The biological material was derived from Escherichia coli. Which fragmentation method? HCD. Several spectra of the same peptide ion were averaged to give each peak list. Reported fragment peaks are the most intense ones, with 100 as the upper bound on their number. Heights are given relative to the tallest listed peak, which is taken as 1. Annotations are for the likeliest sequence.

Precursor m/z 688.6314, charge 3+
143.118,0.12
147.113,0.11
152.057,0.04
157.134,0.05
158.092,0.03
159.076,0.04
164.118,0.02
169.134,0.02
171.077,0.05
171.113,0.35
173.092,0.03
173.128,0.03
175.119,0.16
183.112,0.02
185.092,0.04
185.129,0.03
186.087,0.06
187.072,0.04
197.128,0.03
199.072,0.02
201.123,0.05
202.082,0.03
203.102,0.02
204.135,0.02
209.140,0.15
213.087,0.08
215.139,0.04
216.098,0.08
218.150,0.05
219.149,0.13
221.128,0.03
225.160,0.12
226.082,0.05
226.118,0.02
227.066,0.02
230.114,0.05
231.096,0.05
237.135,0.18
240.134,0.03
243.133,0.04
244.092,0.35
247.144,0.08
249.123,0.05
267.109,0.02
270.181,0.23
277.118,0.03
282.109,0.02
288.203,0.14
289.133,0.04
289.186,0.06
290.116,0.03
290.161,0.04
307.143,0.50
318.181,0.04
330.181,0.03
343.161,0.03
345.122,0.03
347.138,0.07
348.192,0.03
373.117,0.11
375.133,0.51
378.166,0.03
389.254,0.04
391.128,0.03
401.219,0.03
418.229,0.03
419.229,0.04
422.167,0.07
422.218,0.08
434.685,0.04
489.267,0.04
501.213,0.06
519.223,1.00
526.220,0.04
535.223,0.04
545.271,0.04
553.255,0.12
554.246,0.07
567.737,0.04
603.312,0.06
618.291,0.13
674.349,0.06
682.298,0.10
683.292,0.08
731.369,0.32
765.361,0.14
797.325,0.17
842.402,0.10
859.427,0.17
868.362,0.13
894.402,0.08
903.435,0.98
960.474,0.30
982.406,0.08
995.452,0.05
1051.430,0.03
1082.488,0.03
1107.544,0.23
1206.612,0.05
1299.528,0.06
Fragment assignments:
ion	m/z
y1 +K	147.113
y2 +C[Carbamidomethyl]	307.143
y3 +D	422.167
y4 +P	519.223
y5 +V	618.291
y6 +F	765.361
y7 +E	894.402
y8 +T	995.452
y9 +S	1082.488
b2 +HV	237.135
b4 +AN	422.218
b5 +M	553.255
b6 +E	682.298
b7 +N[Deamidated]	797.325
b8 +A	868.362
b8²⁺	434.685
b9 +N	982.406
b10²⁺ +S	535.223
b12 +TE	1299.528
y2-H2O	289.133
y2-NH3	290.116
y4-H2O	501.213
y12-NH3²⁺	683.292
b3-H2O	290.161
b10-H2O	1051.430
b10-H2O²⁺	526.220
a2	209.140
internal PDC[Carbamidomethyl]	373.117
internal NME	375.133
internal TEF	378.166
Top hit: HVANMEN[Deamidated]ANSTEFVPDC[Carbamidomethyl]K
Probability: 95%
Modifications: deamidation on N7 and carbamidomethylation on C17
Calculated monoisotopic mass: 2062.8724 Da
Cleavages seen: 15 of 17
Source protein: CTP synthase (pyrG, P0A7E5)
Species: Escherichia coli
Order not shown by the fragments: H1-V2, A3-N4